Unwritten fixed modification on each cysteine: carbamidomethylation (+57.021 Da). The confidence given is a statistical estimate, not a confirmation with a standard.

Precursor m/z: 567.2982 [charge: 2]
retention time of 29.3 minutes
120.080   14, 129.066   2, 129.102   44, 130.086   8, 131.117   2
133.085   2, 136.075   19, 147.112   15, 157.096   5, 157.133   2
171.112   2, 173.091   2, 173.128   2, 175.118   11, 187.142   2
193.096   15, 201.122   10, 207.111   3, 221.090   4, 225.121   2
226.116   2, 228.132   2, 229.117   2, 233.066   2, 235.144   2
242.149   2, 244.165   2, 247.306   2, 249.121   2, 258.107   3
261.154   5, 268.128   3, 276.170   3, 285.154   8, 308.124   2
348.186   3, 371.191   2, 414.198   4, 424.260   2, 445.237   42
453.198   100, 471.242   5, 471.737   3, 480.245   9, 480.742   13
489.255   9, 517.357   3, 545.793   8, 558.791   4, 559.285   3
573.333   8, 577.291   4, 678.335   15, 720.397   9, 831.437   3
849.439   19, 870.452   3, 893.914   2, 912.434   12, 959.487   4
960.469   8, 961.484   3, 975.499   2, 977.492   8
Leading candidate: [Carbamyl]-IQEFKPSNK (prob. 0.99)
Modified residues: carbamylation on the N-terminus
Molecular formula: C50H80N14O16
Error: -5.1 ppm
Share of listed intensity explained: 48%
Bond coverage: 8 of 8
Neutral mass: 1132.582 Da
Annotated peaks: 129.102 is a1, 445.237 is y4, 849.439 is y7, 147.112 is y1, 120.080 is F immonium, 480.742 is y8-NH3^2, 720.397 is y6, 489.255 is y8^2, 480.245 is y8-H2O^2, 573.333 is y5, 285.154 is b2, 130.086 is y1-NH3, 960.469 is y8-NH3, 977.492 is y8, 157.096 is b1, 261.154 is y2, 959.487 is y8-H2O, 414.198 is b3, 276.170 is internal FK, 268.128 is b2-NH3, 831.437 is y7-H2O, 258.107 is internal QE, 348.186 is y3

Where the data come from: The biological material was derived from Homo sapiens. The digestion used trypsin. The fragmentation method was HCD.